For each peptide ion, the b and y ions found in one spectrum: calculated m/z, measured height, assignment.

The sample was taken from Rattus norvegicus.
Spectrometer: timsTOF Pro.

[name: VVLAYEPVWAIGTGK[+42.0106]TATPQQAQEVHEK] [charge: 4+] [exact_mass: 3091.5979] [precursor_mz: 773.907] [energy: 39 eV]
[312.228, 73] b3
[383.265, 38] b4
[413.214, 71] y3
[512.283, 34] y4
[546.329, 44] b5
[548.773, 38] y9++
[597.299, 100] y10++
[641.325, 53] y5
[647.823, 48] y11++
[675.371, 57] b6
[683.341, 75] y12++
[733.865, 66] y13++
[769.384, 67] y6
[772.424, 46] b7
[818.918, 60] y14++
[840.421, 56] y7
[847.429, 52] y15++
[871.492, 74] b8
[897.953, 49] y16++
[926.463, 91] y17++
[968.480, 43] y8
[983.005, 57] y18++
[1018.524, 48] y19++
[1057.572, 8] b9
[1096.538, 35] y9
[1111.564, 52] y20++
[1128.609, 34] b10
[1162.618, 60] b22++
[1193.591, 95] y10
[1209.624, 96] y22++
[1241.693, 41] b11
[1294.639, 48] y11
[1365.676, 30] y12
[1466.723, 18] y13
$$$$

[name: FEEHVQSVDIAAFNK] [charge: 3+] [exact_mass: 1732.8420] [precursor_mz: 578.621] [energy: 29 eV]
[261.156, 44] y2
[277.118, 38] b2
[385.677, 87] b6++
[408.224, 43] y3
[429.193, 58] b7++
[479.261, 100] y4
[536.241, 63] b9++
[543.220, 36] b4
[550.298, 81] y5
[642.288, 42] b5
[663.382, 66] y6
[664.852, 40] y12++
[729.373, 28] y13++
[770.347, 51] b6
[778.409, 40] y7
[793.894, 30] y14++
[794.376, 46] b14++
[857.379, 56] b7
[877.478, 45] y8
[956.447, 28] b8
[964.510, 27] y9
[1071.474, 31] b9
[1191.637, 7] y11
$$$$

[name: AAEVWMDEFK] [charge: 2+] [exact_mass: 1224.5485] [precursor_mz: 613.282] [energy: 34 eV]
[272.124, 35] b3
[371.193, 29] b4
[423.224, 32] y3
[538.251, 26] y4
[557.272, 76] b5
[669.291, 43] y5
[855.371, 100] y6
[954.439, 74] y7
[1083.482, 5] y8
[1154.519, 29] y9
$$$$